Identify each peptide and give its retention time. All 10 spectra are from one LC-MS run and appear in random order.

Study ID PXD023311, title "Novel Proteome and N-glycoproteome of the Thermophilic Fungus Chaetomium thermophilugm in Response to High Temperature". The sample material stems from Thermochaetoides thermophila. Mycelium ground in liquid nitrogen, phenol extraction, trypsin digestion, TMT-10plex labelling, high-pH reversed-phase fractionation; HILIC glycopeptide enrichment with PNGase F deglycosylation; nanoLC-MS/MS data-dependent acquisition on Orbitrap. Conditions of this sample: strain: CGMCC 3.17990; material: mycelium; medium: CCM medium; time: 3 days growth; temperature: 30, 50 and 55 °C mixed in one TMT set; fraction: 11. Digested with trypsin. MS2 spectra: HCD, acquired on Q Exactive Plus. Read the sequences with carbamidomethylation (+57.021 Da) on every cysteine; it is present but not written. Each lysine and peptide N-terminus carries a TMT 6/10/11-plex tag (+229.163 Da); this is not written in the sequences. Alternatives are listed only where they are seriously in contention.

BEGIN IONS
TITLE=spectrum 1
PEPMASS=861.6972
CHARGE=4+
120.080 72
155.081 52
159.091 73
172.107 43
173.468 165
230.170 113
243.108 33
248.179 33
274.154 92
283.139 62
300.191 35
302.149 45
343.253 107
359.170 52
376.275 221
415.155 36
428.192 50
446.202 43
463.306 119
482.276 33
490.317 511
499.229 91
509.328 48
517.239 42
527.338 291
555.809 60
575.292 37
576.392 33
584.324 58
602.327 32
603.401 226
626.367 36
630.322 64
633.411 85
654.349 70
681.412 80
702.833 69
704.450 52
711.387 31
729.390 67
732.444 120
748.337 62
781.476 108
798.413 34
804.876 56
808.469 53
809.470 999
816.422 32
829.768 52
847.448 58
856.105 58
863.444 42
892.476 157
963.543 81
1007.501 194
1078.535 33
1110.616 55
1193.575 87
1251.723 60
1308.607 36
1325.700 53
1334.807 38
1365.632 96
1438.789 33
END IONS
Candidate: LPSPGQPGFGSALVSLVNQGDWDCEINK - 99%
Peak identities: b6 at 809.470; y2 at 490.317; b3 at 527.338; y3 at 603.401; y1 at 376.275; y6 at 1007.501; y5 at 892.476; y4 at 732.444; cleaved tag at 230.170; a6 at 781.476; b1 at 343.253; y9 at 1365.632; y7 at 1193.575; b8 at 963.543; b5 at 681.412; Imm-W at 159.091; Imm-F at 120.080; int. PGQ at 283.139; b9 at 1110.616; b12 at 1325.700; int. PG at 155.081; int. PGFG at 359.170; b3-H2O at 509.328; int. PGF at 302.149; int. PGFGS at 446.202; int. PGFGSA at 517.239; int. NQGD at 415.155; y8 at 1308.607; int. LVS at 300.191; int. NQ at 243.108; b13 at 1438.789
Elution time: 34.8 minutes

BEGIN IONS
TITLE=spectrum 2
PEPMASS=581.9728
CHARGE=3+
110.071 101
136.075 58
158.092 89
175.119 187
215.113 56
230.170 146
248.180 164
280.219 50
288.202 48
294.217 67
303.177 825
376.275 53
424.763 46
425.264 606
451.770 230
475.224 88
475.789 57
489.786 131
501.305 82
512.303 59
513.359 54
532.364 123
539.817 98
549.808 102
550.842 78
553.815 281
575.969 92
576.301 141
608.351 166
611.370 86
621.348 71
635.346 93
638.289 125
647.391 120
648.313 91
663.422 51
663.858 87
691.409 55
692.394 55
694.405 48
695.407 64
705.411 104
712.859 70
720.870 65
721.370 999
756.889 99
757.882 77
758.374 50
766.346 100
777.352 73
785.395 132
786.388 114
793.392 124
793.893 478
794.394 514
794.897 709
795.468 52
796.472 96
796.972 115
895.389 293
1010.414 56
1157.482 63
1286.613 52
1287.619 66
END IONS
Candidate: KFDEQYGDAGR - 99%
Peak identities: b8++ at 721.370; y3 at 303.177; b3++ at 425.264; y8 at 895.389; b5++ at 553.815; y1 at 175.119; cleaved tag at 230.170; prec-NH3+++ at 576.301; b10++ at 785.395; b4++ at 489.786; y6 at 638.289; y7 at 766.346; b9++ at 756.889; b6++ at 635.346; prec-H2O+++ at 575.969; y1-NH3 at 158.092; y5 at 475.224; b7++ at 663.858; b8-NH3++ at 712.859; b1++ at 294.217; y10 at 1157.482; Imm-Y at 136.075; y9 at 1010.414; y2-NH3 at 215.113
Elution time: 13.5 minutes

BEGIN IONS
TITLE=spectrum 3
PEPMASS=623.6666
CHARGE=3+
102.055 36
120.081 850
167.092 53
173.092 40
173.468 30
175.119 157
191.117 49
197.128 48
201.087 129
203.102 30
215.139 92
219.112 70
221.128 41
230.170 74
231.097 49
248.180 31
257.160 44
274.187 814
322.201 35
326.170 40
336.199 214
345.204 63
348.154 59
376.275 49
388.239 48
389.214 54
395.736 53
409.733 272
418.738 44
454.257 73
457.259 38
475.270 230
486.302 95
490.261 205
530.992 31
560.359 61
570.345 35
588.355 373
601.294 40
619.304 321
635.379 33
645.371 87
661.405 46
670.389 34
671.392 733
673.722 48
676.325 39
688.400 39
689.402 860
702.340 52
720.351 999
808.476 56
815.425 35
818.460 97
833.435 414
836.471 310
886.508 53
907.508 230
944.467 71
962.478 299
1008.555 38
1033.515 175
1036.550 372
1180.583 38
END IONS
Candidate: SASLTFAEITETDVR - 99%
Peak identities: y6 at 720.351; b5 at 689.402; Imm-F at 120.081; y2 at 274.187; b5-H2O at 671.392; y7 at 833.435; b4 at 588.355; b8 at 1036.550; y5 at 619.304; b6 at 836.471; y8 at 962.478; b7 at 907.508; b3 at 475.270; y4 at 490.261; y9 at 1033.515; y1 at 175.119; int. AE at 201.087; b6-H2O at 818.460; int. LT at 215.139; cleaved tag at 230.170; y8-H2O at 944.467; int. FA at 219.112; a4 at 560.359; int. FAE at 348.154; a6 at 808.476; y3 at 389.214; y6-H2O at 702.340; int. TE at 231.097; int. FA-CO at 191.117; int. LT-H2O at 197.128; b2 at 388.239; a5 at 661.405; y2-NH3 at 257.160; int. AE-CO at 173.092; y5-H2O at 601.294; y10 at 1180.583; a8 at 1008.555; b3-H2O at 457.259; Imm-E at 102.055; b4-H2O at 570.345; y7-H2O at 815.425; int. TE-CO at 203.102
Elution time: 27.7 minutes

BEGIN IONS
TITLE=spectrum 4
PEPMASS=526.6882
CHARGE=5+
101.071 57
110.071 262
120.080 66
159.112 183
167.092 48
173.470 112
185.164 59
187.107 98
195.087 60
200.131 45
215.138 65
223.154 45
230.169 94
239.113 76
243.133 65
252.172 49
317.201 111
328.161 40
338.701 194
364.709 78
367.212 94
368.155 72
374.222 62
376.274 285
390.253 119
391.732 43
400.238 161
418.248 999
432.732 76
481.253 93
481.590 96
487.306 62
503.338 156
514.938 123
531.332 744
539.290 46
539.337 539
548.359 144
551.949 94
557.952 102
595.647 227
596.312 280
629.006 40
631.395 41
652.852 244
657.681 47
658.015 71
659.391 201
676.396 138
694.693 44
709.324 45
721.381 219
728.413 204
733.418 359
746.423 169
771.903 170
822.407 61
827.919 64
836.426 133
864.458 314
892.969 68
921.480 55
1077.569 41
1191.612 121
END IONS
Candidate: STLQSVIETHINNVMGHYK - 99%
Peak identities: b2 at 418.248; b3 at 531.332; y2 at 539.337; y4 at 733.418; y5 at 864.458; y1 at 376.274; y8++ at 596.312; Imm-H at 110.071; y9++ at 652.852; y13+++ at 595.647; y10++ at 721.381; b5-H2O at 728.413; b4 at 659.391; y3++ at 338.701; int. SV-CO at 159.112; y11++ at 771.903; b5 at 746.423; b2-H2O at 400.238; a3 at 503.338; y3 at 676.396; y12++ at 836.426; y11+++ at 514.938; y8 at 1191.612; a2 at 390.253; b1 at 317.201; y12+++ at 557.952; int. SV at 187.107; y10+++ isotope at 481.590; cleaved tag at 230.169; y4++ at 367.212; y10+++ at 481.253; int. TH at 239.113; y5++ at 432.732; int. ETH at 368.155; y15+++ isotope at 658.015; y13++ at 892.969; int. TL at 215.138; int. IE at 243.133; y12-NH3++ at 827.919; int. GH at 195.087; Imm-Q at 101.071; int. GH-CO at 167.092; y15+++ at 657.681; y7++ at 539.290; a4 at 631.395; y7 at 1077.569; int. NNV at 328.161
Elution time: 31.0 minutes

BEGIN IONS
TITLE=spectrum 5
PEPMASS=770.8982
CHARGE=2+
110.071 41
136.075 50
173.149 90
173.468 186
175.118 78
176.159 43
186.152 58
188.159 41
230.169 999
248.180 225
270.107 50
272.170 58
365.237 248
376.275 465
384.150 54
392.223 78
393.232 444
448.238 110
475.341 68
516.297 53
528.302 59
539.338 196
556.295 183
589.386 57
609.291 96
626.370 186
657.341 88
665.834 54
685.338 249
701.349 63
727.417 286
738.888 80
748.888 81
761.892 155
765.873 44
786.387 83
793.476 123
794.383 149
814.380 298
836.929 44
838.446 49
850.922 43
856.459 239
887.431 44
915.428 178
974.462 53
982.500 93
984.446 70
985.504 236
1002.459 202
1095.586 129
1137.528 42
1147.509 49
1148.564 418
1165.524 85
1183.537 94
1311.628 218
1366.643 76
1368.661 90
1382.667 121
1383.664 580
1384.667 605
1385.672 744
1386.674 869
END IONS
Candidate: YYEETSYK - 99%
Peak identities: cleaved tag at 230.169; y1 at 376.275; b1 at 393.232; y7 at 1148.564; b4 at 814.380; y4 at 727.417; b3 at 685.338; a1 at 365.237; y5 at 856.459; y6 at 985.504; b6 at 1002.459; y2 at 539.338; y3 at 626.370; b2 at 556.295; b5 at 915.428; prec-H2O++ at 761.892; a3 at 657.341; b7 at 1165.524; a4 at 786.387; b6-H2O at 984.446; a2 at 528.302; a6 at 974.462; Imm-Y at 136.075; y5-H2O at 838.446; b7-H2O at 1147.509; a5 at 887.431; a7 at 1137.528
Elution time: 17.1 minutes

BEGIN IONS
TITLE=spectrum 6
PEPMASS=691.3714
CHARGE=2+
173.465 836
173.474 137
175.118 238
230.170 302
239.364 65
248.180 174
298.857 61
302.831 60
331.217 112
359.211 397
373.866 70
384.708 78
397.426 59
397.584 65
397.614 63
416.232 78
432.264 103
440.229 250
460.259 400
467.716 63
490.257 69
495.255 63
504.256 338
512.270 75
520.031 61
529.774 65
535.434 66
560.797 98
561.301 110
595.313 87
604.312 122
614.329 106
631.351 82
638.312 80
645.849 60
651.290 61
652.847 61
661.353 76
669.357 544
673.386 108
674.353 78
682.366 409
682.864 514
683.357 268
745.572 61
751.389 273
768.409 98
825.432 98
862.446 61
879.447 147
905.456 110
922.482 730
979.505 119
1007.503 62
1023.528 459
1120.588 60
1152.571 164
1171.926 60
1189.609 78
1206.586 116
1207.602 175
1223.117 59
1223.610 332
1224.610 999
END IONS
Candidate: ETPGHQQLSR - 99%
Peak identities: y8 at 922.482; prec-NH3++ at 682.864; y9 at 1023.528; prec-H2O++ at 682.366; b2 at 460.259; b1 at 359.211; b7++ at 504.256; cleaved tag at 230.170; b5 at 751.389; b6++ at 440.229; y1 at 175.118; b6 at 879.447; b9++ at 604.312; a7 at 979.505; a1 at 331.217; b8++ isotope at 561.301; y8-NH3 at 905.456; b4 at 614.329; a2 at 432.264; y6 at 768.409; y7 at 825.432; b8++ at 560.797; b9-H2O++ at 595.313; y5 at 631.351; b9-H2O at 1189.609; y6++ at 384.708; y9++ at 512.270; b7-H2O++ at 495.255; b7 at 1007.503; b8 at 1120.588
Elution time: 7.0 minutes

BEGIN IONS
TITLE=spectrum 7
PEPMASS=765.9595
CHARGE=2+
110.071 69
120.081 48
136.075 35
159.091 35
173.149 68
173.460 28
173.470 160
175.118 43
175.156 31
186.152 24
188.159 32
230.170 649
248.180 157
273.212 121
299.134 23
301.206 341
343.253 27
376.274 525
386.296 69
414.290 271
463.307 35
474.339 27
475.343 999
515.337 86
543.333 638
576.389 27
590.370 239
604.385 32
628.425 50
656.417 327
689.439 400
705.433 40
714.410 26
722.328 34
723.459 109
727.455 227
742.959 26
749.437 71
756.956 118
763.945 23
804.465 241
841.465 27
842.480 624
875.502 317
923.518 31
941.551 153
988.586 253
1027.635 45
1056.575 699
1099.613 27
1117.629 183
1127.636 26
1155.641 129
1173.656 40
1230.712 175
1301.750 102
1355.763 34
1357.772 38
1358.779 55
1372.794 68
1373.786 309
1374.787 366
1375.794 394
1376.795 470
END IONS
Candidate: ALELADVDVK - 99%
Peak identities: y2 at 475.343; b8 at 1056.575; cleaved tag at 230.170; b3 at 543.333; b6 at 842.480; y1 at 376.274; y4 at 689.439; b1 at 301.206; b4 at 656.417; y6 at 875.502; b2 at 414.290; y7 at 988.586; y5 at 804.465; y3 at 590.370; b5 at 727.455; y8 at 1117.629; y9 at 1230.712; b7 at 941.551; b9 at 1155.641; a1 at 273.212; prec-H2O++ at 756.956; a3 at 515.337; a2 at 386.296; a4 at 628.425; y8-H2O at 1099.613
Elution time: 26.1 minutes

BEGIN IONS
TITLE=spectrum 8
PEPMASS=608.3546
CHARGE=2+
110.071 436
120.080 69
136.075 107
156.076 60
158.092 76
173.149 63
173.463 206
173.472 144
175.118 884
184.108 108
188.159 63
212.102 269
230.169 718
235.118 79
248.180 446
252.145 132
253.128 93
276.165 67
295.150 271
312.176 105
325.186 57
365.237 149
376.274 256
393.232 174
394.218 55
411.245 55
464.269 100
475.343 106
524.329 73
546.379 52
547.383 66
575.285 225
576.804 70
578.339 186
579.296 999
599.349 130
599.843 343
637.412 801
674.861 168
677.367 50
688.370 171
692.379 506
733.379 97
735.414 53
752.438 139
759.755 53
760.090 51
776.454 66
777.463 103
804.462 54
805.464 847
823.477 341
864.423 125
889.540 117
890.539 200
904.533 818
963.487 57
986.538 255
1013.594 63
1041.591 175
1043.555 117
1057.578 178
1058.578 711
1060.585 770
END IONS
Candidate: YADILVHR - 99%
Peak identities: b3 at 579.296; y1 at 175.118; b5 at 805.464; b6 at 904.533; y5 at 637.412; cleaved tag at 230.169; b4 at 692.379; Imm-H at 110.071; prec-NH3++ at 599.843; y7 at 823.477; y2-NH3 at 295.150; b7 at 1041.591; b1 at 393.232; a1 at 365.237; y6 at 752.438; prec-H2O++ at 599.349; Imm-Y at 136.075; y2 at 312.176; a5 at 777.463; b2 at 464.269; y1-NH3 at 158.092; y4 at 524.329; a7 at 1013.594; y3 at 411.245; y3-NH3 at 394.218; y6-NH3 at 735.414
Elution time: 18.4 minutes

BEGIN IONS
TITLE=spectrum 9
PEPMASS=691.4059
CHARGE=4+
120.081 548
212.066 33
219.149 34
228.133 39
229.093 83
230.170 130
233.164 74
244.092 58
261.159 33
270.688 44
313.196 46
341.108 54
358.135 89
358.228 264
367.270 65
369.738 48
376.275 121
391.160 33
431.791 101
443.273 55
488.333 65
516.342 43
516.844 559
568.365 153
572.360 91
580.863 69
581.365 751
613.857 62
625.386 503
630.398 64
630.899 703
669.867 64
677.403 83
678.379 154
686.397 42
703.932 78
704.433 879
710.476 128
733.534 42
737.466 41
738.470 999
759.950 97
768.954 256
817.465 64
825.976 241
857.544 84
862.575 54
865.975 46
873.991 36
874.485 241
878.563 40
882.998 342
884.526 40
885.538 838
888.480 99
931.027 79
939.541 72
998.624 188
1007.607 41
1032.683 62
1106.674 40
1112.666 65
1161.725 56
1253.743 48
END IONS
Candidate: QPIGLFINNEFVEGIEKK - 99%
Peak identities: b5 at 738.470; y8++ at 704.433; b6 at 885.538; y6++ at 581.365; y7++ at 630.899; y5++ at 516.844; Imm-F at 120.081; b4 at 625.386; y11++ at 882.998; b1 at 358.228; y9++ at 768.954; y11-NH3++ at 874.485; y10++ at 825.976; b7 at 998.624; b3 at 568.365; cleaved tag at 230.170; a5 at 710.476; y1 at 376.275; y3++ at 431.791; y9-H2O++ at 759.950; y6-H2O++ at 572.360; int. NNE at 358.135; a6 at 857.544; int. NN at 229.093; y12-NH3++ at 931.027; int. LF-CO at 233.164; y12++ at 939.541; y4++ at 488.333; y2++ at 367.270; b8 at 1112.666; y10-NH3++ at 817.465; y5 at 1032.683; int. NE at 244.092; y6 at 1161.725; y3 at 862.575; y2 at 733.534; int. IN at 228.133; y11-H2O++ at 873.991; int. NEF at 391.160; int. LF at 261.159
Elution time: 32.9 minutes

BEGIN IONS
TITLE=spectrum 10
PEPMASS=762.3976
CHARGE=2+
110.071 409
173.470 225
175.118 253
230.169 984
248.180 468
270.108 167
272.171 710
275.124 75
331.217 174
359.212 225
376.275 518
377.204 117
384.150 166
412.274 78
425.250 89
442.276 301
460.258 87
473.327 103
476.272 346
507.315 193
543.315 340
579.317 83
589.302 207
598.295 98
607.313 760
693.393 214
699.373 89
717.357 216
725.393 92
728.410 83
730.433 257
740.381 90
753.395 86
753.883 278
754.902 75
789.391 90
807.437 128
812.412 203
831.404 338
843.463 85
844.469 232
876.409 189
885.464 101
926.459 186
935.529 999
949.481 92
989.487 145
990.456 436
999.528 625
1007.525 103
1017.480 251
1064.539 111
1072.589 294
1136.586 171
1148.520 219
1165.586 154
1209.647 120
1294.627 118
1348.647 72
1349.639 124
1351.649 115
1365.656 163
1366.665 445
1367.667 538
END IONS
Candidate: ETEQNWMK - 99%
Peak identities: cleaved tag at 230.169; y1 at 376.275; b5 at 831.404; prec-NH3++ at 753.883; b6 at 1017.480; b1 at 359.212; b7 at 1148.520; b4 at 717.357; y3 at 693.393; b3 at 589.302; y2 at 507.315; a1 at 331.217; y7 at 1165.586; a6 at 989.487; y4 at 807.437; y6 at 1064.539; b2 at 460.258; prec-H2O++ at 753.395
Elution time: 19.0 minutes